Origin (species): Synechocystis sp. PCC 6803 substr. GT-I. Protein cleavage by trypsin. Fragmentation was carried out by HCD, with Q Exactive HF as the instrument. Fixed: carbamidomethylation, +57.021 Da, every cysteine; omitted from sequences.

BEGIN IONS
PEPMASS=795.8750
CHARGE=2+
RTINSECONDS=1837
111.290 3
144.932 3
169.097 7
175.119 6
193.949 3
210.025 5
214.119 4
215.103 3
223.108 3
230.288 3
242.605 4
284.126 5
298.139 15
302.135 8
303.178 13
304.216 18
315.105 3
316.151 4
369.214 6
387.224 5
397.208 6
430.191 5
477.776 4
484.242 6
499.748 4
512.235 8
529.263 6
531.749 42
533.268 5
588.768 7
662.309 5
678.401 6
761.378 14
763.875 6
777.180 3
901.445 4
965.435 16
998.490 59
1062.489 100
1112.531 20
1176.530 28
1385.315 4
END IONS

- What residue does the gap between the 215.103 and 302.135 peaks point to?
  The distance between the peaks is 87.032, which fits the residue mass of serine (S), 87.032.

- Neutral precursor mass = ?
  A neutral mass of 1589.735 Da follows from (m/z − 1.00728) × 2.

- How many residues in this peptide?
  15 residues long.

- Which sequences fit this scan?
  VN[Deamidated]SINPGM[Oxidation]VETEGAR
Confidence in the match: 0.95

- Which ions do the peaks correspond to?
  m/z 175.119: y1+
m/z 303.178: y3+
m/z 533.268: y5+
m/z 662.309: y6+
m/z 761.378: y7+
m/z 965.435: y9+
m/z 1062.489: y10+
m/z 531.749: y10++
m/z 1176.530: y11+
m/z 588.768: y11++
m/z 215.103: b2+
m/z 302.135: b3+
m/z 529.263: b5+
m/z 998.490: y10-CH4SO+
m/z 499.748: y10-CH4SO++
m/z 1112.531: y11-CH4SO+
m/z 284.126: b3-H2O+
m/z 397.208: b4-H2O+
m/z 512.235: b5-NH3+
m/z 763.875: parent-CH4SO++
m/z 298.139: internal-N[Deamidated]SI-H2O
m/z 316.151: internal-N[Deamidated]SI
m/z 430.191: internal-N[Deamidated]SIN

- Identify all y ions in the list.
  y1, y3, y5, y6, y7, y9, y10 and y11.

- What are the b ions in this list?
  b2, b3 and b5.